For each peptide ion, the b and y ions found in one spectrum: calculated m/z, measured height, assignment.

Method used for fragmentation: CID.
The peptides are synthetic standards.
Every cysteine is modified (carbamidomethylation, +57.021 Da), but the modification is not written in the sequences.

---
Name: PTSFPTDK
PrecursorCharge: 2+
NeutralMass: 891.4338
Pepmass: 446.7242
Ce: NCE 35
mass: [147.113, 199.108, 262.140, 286.140, 363.187, 398.198, 433.208, 460.240, 530.261, 607.309, 694.341, 746.336, 795.388]
i: [30, 230, 30, 30, 10, 250, 50, 180, 10, 140, 1000, 70, 410]
ann: ["y1", "b2", "y2", "b3", "y3", "y7^2", "b4", "y4", "b5", "y5", "y6", "b7", "y7"]

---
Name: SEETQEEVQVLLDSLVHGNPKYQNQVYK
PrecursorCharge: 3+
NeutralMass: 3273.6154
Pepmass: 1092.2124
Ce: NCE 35
mass: [346.124, 447.172, 537.303, 575.231, 584.311, 641.333, 651.346, 669.844, 704.273, 738.373, 779.405, 787.907, 833.316, 844.449, 887.965, 932.384, 942.468, 945.479, 997.489, 1002.021, 1054.511, 1058.563, 1060.443, 1070.563, 1103.037, 1108.097, 1159.511, 1167.616, 1172.126, 1221.661, 1248.616, 1272.595, 1281.659, 1286.182, 1312.646, 1338.680, 1350.703, 1369.667, 1385.679, 1414.733, 1465.256, 1475.739, 1483.230, 1500.706, 1529.778, 1564.762, 1574.807, 1774.923, 1936.950]
i: [20, 40, 10, 30, 50, 40, 40, 90, 60, 220, 40, 70, 60, 50, 460, 140, 80, 400, 40, 520, 60, 1000, 230, 80, 30, 360, 140, 180, 780, 730, 30, 70, 30, 820, 20, 80, 930, 30, 50, 300, 370, 60, 70, 50, 130, 40, 30, 40, 20]
ann: ["b3", "b4", "y4", "b5", "y9^2", "y10^2", "y5", "y11^2", "b6", "y12^2", "y6", "y13^2", "b7", "y14^2", "y15^2", "b8", "y7", "y16^2", "b18^2", "y17^2", "b19^2", "y18^2", "b9", "y8", "b20^2", "y19^2", "b10", "y9", "y20^2", "y21^2", "b22^2", "b11", "y10", "y22^2", "b23^2", "y11", "y23^2", "b24^2", "b12", "y24^2", "y25^2", "y12", "b26^2", "b13", "y26^2", "b27^2", "y13", "y15", "b17"]

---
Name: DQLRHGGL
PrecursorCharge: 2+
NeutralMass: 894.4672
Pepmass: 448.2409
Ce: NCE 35
mass: [132.102, 189.123, 244.093, 246.145, 325.672, 326.698, 354.183, 357.177, 383.204, 390.727, 513.278, 539.305, 650.337, 652.389, 707.358, 764.380]
i: [38, 25, 337, 88, 137, 88, 337, 50, 1000, 775, 288, 425, 337, 650, 50, 25]
ann: ["y1", "y2", "b2", "y3", "b5^2", "y6^2", "b6^2", "b3", "y4", "y7^2", "b4", "y5", "b5", "y6", "b6", "b7"]

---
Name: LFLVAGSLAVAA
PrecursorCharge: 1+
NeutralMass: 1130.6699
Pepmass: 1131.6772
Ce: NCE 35
mass: [544.349, 601.371, 659.372, 688.403, 801.487, 872.524, 971.592, 1018.593, 1042.630]
i: [10, 10, 20, 30, 120, 170, 550, 30, 1000]
ann: ["b5", "b6", "y8", "b7", "b8", "b9", "b10", "y11", "b11"]